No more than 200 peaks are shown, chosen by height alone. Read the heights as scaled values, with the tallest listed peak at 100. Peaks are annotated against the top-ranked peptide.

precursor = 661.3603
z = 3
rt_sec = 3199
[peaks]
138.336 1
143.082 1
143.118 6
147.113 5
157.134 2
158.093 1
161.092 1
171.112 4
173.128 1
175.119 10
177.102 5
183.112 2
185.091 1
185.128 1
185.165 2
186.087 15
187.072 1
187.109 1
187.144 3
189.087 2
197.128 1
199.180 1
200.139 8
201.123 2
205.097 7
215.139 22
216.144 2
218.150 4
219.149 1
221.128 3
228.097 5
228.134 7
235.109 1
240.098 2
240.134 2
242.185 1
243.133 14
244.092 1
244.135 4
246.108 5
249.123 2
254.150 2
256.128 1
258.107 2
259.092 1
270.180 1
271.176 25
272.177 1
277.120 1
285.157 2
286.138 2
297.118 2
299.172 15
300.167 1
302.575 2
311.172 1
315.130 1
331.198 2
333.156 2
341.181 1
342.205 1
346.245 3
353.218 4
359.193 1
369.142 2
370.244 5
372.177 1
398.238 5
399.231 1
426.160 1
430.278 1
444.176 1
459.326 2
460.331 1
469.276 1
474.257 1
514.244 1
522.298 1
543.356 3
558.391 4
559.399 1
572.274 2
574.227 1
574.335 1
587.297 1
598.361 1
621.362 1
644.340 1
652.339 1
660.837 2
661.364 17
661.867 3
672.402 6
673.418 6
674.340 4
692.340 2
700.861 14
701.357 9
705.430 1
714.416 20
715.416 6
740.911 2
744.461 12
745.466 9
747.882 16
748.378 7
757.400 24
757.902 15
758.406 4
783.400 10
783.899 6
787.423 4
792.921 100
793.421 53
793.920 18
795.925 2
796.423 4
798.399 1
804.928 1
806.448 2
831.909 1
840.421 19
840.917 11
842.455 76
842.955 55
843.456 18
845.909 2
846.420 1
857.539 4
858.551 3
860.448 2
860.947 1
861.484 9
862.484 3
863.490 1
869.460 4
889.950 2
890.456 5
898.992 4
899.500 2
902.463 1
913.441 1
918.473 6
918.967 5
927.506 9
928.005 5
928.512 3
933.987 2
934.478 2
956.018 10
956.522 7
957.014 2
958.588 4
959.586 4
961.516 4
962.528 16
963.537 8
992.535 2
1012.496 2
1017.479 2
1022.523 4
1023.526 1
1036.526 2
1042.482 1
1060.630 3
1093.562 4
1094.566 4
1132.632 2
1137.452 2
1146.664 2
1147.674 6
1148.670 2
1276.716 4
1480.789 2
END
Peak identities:
- internal AA, 143.082
- internal GL-CO, 143.118
- internal AI-CO, 157.134
- a3, 158.093
- internal GL, 171.112
- y1, 175.119
- internal AI, 185.128
- b3, 186.087
- internal IN-CO, 200.139
- internal EL-CO, 215.139
- internal EL-CO 13C, 216.144
- internal IN, 228.134
- internal EL, 243.133
- internal EL 13C, 244.135
- internal GLV, 270.180
- a4, 271.176
- a4 13C, 272.177
- b4, 299.172
- y3-NH3, 300.167
- a5, 370.244
- b5, 398.238
- y4, 430.278
- b6, 469.276
- y5, 543.356
- y10++, 587.297
- parent+++, 661.364
- y6, 672.402
- y12-NH3++, 692.340
- y12++, 700.861
- y12++ 13C, 701.357
- y13++, 757.400
- y13++ 13C, 757.902
- y13++ 13C2, 758.406
- y7, 787.423
- y14++, 792.921
- y14++ 13C, 793.421
- y14++ 13C2, 793.920
- y15++, 842.455
- y15++ 13C, 842.955
- y15++ 13C2, 843.456
- b17-NH3++, 860.448
- b17-NH3++ 13C, 860.947
- y16++, 898.992
- y16++ 13C, 899.500
- y8, 902.463
- y17++, 927.506
- y17++ 13C, 928.005
- y17++ 13C2, 928.512
- y18++, 956.018
- y18++ 13C, 956.522
- y9, 1017.479
What it could be:
#1 AGGLVAINLRDDDELIAAR [99%]
Theoretical neutral mass: 1981.0593 Da
Mass error: -0.1 ppm
Explained intensity: 61%
Source protein: DNA gyrase subunit A (gyrA, Q0RUP1)
Measured neutral mass: 1981.059 Da
Order not fixed by the main ion series: N8-L9, I16-A18

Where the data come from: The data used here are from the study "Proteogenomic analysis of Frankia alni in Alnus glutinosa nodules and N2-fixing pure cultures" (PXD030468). The sample was sourced from Frankia alni. Sample details: strain: ACN14a. The proteins underwent trypsin digestion. Acquisition instrument: Q Exactive HF.